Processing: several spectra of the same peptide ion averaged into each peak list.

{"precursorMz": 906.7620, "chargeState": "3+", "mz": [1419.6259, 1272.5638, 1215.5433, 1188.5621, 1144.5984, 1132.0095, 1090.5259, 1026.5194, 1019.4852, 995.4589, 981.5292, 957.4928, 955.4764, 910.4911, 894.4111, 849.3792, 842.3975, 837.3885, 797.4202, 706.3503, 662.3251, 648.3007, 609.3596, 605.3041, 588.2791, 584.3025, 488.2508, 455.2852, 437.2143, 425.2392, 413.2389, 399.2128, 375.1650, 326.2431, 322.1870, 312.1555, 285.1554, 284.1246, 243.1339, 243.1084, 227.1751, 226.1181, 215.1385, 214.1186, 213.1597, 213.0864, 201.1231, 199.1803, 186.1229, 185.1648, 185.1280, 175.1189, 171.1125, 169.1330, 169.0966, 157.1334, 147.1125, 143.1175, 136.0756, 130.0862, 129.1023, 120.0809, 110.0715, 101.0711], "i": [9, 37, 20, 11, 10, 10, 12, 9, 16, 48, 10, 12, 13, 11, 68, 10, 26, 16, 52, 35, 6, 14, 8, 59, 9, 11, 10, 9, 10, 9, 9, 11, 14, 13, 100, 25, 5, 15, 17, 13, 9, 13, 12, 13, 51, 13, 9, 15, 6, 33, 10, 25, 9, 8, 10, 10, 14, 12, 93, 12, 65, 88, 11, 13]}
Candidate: VLIEATSN[Deamidated]QVN[Deamidated]QFGGYTGMTPADFR
How sure: 98%
Modifications: deamidation on N8 and deamidation on N11 | Chemical formula: C119H180N30O41S | Explained intensity: 61% | Protein match: D-tagatose-1,6-bisphosphate aldolase subunit GatZ (gatZ, P0C8J8) | Position in protein: 41-65 | Protein's organism: Escherichia coli | Stretches of unproven order: V1-L2, A5-Q9, V10-Q12, G15-Y16, P21-A22
Identified fragments: 101.0711 (immonium Q) | 120.0809 (immonium F) | 136.0756 (immonium Y) | 169.0966 (PA internal) | 175.1189 (y1) | 185.1648 (a2) | 199.1803 (LI-CO internal) | 213.1597 (b2) | 215.1385 (IE-CO internal) | 227.1751 (LI internal) | 243.1339 (IE internal) | 284.1246 (PAD internal) | 322.1870 (y2) | 326.2431 (b3) | 437.2143 (y3) | 455.2852 (b4) | 588.2791 (y5-NH3) | 605.3041 (y5) | 609.3596 (b6-H2O) | 706.3503 (y6) | 837.3885 (y7) | 894.4111 (y8) | 957.4928 (b9) | 995.4589 (y9) | 1215.5433 (y11) | 1272.5638 (y12) | 1419.6259 (y13)

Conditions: Biological source: Escherichia coli. How were the ions fragmented? By HCD.